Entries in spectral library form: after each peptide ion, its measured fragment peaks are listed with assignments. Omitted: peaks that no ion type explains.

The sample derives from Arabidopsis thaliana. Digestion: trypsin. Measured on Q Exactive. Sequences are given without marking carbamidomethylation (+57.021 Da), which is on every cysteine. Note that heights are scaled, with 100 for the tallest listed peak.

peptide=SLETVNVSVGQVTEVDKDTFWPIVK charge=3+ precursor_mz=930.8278
330.1602	7.7 = b3
413.1961	14.4 = b4-H2O
431.2162	9.3 = b4
512.2759	10.6 = b5-H2O
626.3156	4.7 = b6-H2O
642.4017	8.2 = y5
725.3812	3.9 = b7-H2O
743.3930	3.6 = b7
789.4191	5.0 = y13²⁺
838.9417	4.8 = y14²⁺
890.4995	5.4 = y7
981.0277	19.7 = y17²⁺
1024.5424	100.0 = y18²⁺
1074.0734	30.0 = y19²⁺
1122.5663	16.4 = y20-NH3²⁺
1131.0996	76.7 = y20²⁺
1133.6368	10.2 = y9
1180.6357	27.2 = y21²⁺
1231.1476	33.9 = y22²⁺
1248.6648	22.2 = y10
1295.6699	14.6 = y23²⁺
1347.7239	17.1 = y11
1476.7766	15.9 = y12
1577.8259	69.3 = y13
1676.8878	29.4 = y14
1861.9738	50.3 = y16
2048.0830	22.6 = y18
Est. probability: 0.99